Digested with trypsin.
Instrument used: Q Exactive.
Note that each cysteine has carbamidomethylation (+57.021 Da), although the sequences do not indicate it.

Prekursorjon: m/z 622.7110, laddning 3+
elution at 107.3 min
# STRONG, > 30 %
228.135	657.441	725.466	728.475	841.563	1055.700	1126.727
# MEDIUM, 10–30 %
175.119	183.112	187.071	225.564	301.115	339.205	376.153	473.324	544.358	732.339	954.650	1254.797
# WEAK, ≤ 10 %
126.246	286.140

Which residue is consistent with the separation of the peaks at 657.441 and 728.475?
The observed gap, 71.034, agrees with the residue mass of alanine (A), 71.037.

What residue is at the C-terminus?
Arginine (R).

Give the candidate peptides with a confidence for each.
LNEGVVQATLLALAGLKR
ID confidence: 0.99

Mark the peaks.
* 175.119 = y1+
* 187.071 = internal EG
* 228.135 = b2+
* 286.140 = internal EGV
* 301.115 = internal NEG
* 473.324 = y4+
* 544.358 = y5+
* 657.441 = y6+
* 728.475 = y7+
* 841.563 = y8+
* 954.650 = y9+
* 1055.700 = y10+
* 1126.727 = y11+
* 1254.797 = y12+

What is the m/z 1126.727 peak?
m/z 1126.727 is labelled y11+, which refers to the last 11 residues (ATLLALAGLKR), charge 1+.